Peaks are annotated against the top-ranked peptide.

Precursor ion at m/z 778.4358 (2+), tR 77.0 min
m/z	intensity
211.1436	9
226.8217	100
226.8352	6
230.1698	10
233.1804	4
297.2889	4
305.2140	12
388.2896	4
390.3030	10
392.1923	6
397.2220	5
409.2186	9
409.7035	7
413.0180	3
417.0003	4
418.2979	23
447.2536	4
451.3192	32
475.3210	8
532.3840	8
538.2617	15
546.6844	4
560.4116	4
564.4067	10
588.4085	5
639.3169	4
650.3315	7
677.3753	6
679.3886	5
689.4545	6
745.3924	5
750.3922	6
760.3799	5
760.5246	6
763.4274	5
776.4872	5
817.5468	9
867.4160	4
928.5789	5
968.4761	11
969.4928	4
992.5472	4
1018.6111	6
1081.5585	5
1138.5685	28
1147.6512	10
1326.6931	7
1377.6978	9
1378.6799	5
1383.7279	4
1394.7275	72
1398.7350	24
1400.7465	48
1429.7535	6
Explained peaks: [(305.21, "cleaved tag"), (390.30, "a1"), (392.19, "y3-NH3"), (409.22, "y3"), (418.30, "b1"), (475.32, "b2"), (538.26, "y4"), (560.41, "a3"), (588.41, "b3"), (689.45, "b4"), (776.49, "b5"), (867.42, "y7"), (968.48, "y8"), (1018.61, "b7"), (1081.56, "y9"), (1138.57, "y10"), (1147.65, "b8")]
Peptide: [TMTpro]-LGITSLEEYAR (0.99)
Modified residues: a TMTpro tag on the N-terminus
Monoisotopic mass: 1554.8578 Da
Backbone bonds with an ion: 7 of 10
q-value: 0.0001
Order taken from the database: L6-E7, Y9-R11

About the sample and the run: The protein sample was treated with trypsin for digestion. Instrument: Orbitrap Fusion Lumos.